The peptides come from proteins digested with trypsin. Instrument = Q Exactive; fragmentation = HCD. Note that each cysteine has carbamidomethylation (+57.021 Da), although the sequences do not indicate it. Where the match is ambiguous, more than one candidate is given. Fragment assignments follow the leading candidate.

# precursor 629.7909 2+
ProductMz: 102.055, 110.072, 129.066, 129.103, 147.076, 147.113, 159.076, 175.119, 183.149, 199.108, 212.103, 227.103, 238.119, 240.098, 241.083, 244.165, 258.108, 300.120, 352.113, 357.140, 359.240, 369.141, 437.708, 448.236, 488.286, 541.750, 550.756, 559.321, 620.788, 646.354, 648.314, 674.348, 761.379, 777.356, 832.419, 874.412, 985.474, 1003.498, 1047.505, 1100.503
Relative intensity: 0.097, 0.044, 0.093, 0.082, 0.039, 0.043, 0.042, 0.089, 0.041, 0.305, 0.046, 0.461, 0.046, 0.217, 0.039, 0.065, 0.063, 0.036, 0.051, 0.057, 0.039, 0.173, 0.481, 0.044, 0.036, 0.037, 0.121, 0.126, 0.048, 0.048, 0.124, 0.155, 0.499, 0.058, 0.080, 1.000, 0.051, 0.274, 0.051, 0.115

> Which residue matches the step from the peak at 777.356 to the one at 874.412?
The interval measures 97.056 and matches proline (P), residue mass 97.053.

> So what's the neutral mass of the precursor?
1257.567 Da, obtained as 2 × (m/z − 1.00728).

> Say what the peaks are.
mz,ion
175.119,y1
448.236,y3
648.314,y5
777.356,y6
874.412,y7
437.708,y7^2+
1100.503,y9
550.756,y9^2+
159.076,b2
541.750,y9-H2O^2+
238.119,b3-H2O
620.788,prec-H2O^2+
102.055,immonium E

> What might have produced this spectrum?
GTPEPEAELCR
Chance of being right: 99%

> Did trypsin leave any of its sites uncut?
No missed sites.